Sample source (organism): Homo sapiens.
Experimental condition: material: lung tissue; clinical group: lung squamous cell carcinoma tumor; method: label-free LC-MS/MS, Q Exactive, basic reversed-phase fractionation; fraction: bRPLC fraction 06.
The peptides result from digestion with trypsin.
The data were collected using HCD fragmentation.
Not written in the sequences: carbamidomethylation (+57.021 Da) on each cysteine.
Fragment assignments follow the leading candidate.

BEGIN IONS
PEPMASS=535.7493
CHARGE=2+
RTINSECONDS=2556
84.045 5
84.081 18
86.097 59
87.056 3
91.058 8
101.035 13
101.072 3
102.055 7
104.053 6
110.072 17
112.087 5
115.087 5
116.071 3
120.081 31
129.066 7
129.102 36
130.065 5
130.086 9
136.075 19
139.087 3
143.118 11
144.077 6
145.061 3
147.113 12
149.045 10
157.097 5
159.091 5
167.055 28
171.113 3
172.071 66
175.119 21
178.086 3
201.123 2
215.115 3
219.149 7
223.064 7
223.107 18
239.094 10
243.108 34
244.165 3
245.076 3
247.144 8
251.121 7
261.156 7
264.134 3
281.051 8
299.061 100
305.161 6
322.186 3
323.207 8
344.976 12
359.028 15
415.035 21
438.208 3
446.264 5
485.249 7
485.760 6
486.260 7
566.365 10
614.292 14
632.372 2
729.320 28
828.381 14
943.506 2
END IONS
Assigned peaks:
y1 +R 175.119
y2 +F 322.186
y3 +Y 485.249
y4 +E 614.292
y5 +D 729.320
y6 +V 828.381
b1 +(+43.01)-G 101.035
b2 +A 172.071
b3 +A 243.108
y2-NH3 305.161
a2 144.077
a3 215.115
imm. E-H2O 84.045
imm. E 102.055
imm. R-NH3 112.087
imm. F 120.081
imm. Y 136.075
Candidates, best first:
- (+43.01)-GAAVDEYFR (prob. 99%)
Mods: carbamylation on the N-terminus; Molecular formula: C47H67N13O16; Calculated mass: 1069.4829 Da; Source protein: Histone-arginine methyltransferase CARM1 (CARM1, Q86X55); Location: 328-336; Observed mass: 1069.484 Da